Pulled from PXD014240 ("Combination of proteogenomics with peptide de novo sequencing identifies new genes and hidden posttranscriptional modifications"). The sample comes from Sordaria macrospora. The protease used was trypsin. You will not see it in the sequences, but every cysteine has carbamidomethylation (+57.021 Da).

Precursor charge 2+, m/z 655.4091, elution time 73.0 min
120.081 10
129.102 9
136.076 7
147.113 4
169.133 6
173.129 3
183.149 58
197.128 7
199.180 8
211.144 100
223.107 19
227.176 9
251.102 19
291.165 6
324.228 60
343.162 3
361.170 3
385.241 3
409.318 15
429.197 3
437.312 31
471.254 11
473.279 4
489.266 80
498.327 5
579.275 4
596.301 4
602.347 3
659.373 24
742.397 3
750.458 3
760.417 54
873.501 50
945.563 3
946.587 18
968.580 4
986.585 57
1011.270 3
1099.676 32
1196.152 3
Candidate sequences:
* PLILITGLPTSGK | very high
Mods: none | Monoisotopic mass: 1308.8017 Da | Mass error: +1.5 ppm | Taxon: Sordaria macrospora | Measured neutral mass: 1308.804 Da | Residues the ladder does not order: P1-L2, P9-T10, S11-G12
Annotation:
147.113,y1
291.165,y3
489.266,y5
602.347,y6
659.373,y7
760.417,y8
873.501,y9
986.585,y10
1099.676,y11
211.144,b2
324.228,b3
437.312,b4
129.102,y1-H2O
471.254,y5-H2O
968.580,y10-H2O
183.149,a2
409.318,a4
199.180,int. LI-CO
227.176,int. LI
343.162,int. PTSG
385.241,int. LITG